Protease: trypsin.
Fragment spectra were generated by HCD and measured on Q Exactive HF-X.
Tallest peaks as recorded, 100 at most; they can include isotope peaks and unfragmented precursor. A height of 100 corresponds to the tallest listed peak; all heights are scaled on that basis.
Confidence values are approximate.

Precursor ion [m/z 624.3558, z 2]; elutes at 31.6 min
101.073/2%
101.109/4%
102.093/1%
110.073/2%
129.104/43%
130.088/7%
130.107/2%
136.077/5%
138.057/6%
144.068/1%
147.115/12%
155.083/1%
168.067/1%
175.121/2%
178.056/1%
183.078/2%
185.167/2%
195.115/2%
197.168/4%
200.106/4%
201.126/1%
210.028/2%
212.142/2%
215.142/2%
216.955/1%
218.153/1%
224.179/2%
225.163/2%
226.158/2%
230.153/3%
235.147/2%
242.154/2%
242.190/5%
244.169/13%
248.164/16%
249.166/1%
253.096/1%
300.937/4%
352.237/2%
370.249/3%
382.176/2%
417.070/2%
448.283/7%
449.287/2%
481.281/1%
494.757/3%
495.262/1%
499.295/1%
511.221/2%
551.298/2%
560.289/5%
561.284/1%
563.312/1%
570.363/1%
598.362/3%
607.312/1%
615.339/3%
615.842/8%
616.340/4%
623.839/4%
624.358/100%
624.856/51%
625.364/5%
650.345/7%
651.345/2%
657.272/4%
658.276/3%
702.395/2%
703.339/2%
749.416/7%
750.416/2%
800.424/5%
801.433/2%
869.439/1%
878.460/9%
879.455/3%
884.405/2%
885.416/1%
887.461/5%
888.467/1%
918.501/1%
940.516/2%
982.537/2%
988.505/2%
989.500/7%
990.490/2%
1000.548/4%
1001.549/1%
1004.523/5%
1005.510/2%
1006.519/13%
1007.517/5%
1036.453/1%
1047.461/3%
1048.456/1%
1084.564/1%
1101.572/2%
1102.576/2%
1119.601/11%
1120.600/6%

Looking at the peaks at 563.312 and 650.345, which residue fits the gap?
Subtraction gives 87.033, which matches the residue mass of serine (S) (87.032).

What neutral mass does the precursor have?
The calculation (m/z − 1.00728) × 2 returns 1246.697 Da.

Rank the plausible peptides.
KLQEVSDSITK (prob. 99%)

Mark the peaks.
147.12 is y1 +K | 248.16 is y2 +T | 448.28 is y4 +SI | 563.31 is y5 +D | 650.35 is y6 +S | 749.42 is y7 +V | 878.46 is y8 +E | 1006.52 is y9 +Q | 1119.60 is y10 +L | 242.19 is b2 +KL | 370.25 is b3 +Q | 499.30 is b4 +E | 598.36 is b5 +V | 800.42 is b7 +SD | 887.46 is b8 +S | 1000.55 is b9 +I | 551.30 is b10(2+) +T | 129.10 is y1-H2O | 130.09 is y1-NH3 | 230.15 is y2-H2O | 988.51 is y9-H2O | 989.50 is y9-NH3 | 494.76 is y9-H2O(2+) | 224.18 is b2-H2O | 225.16 is b2-NH3 | 352.24 is b3-H2O | 481.28 is b4-H2O | 869.44 is b8-H2O | 982.54 is b9-H2O | 1084.56 is b10-NH3 | 101.11 is a1 | 615.34 is parent-H2O(2+) | 615.84 is parent-NH3(2+) | 624.36 is parent(2+) | 201.13 is internal-SI | 215.14 is internal-IT | 242.15 is internal-LQ | 101.07 is immonium Q | 130.11 is y1-H2O 13C | 249.17 is y2 13C | 449.29 is y4 13C | 495.26 is y9-H2O(2+) 13C | 616.34 is parent-NH3(2+) 13C | 624.86 is parent(2+) 13C | 651.35 is y6 13C | 750.42 is y7 13C | 801.43 is b7 13C | 888.47 is b8 13C | 1001.55 is b9 13C | 1007.52 is y9 13C | 1120.60 is y10 13C

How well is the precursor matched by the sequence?
Taking 624.3457 as the calculated m/z, the error equals +16.1 ppm.